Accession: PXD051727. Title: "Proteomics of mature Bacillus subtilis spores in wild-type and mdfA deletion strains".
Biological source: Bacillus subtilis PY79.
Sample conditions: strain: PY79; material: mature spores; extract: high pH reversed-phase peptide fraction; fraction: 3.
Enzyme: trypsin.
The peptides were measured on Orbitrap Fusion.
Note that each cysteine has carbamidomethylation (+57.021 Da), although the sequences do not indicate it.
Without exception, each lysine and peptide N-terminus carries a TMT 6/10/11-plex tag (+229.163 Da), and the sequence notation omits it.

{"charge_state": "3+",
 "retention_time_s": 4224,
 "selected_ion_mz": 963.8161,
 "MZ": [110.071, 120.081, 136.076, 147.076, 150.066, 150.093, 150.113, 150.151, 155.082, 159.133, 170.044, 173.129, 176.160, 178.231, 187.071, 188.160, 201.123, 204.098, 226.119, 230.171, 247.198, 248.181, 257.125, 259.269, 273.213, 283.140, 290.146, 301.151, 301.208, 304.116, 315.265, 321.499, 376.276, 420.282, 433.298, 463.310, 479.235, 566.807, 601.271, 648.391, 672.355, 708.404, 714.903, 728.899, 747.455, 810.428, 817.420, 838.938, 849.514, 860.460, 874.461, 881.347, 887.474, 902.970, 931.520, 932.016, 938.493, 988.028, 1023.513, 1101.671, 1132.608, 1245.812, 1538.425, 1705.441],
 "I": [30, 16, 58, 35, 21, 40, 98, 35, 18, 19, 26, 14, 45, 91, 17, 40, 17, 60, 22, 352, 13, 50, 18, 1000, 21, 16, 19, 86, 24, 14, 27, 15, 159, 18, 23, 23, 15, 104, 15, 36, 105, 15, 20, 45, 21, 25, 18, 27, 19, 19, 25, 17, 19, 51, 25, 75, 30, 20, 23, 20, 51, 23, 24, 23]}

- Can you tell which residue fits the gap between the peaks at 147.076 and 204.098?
  The gap equals 57.022 and corresponds to glycine (G), which has a residue mass of 57.021.

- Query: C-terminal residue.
  Glutamine, symbol Q.

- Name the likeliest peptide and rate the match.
  WKDEDPNIYGAGAVNAENSVPGQ
Certainty: 0.99

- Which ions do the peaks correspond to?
  230.171,intact tag
672.355,b7²⁺
566.807,b5²⁺
301.151,y3
204.098,y2
136.076,imm(Y)
902.970,b12²⁺
1132.608,b5
728.899,b8²⁺
147.076,y1
938.493,b13²⁺
838.938,b10²⁺
874.461,b11²⁺
810.428,b9²⁺
988.028,b14²⁺
257.125,internal GAGA
187.071,y2-NH3
283.140,y3-H2O

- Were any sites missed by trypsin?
  Yes, 1: after K2.

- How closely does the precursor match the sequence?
  Error in ppm: -2.8 (calculated m/z 963.8188).

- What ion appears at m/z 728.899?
  The ion b8²⁺ accounts for m/z 728.899: the first 8 residues (WKDEDPNI), charge 2+.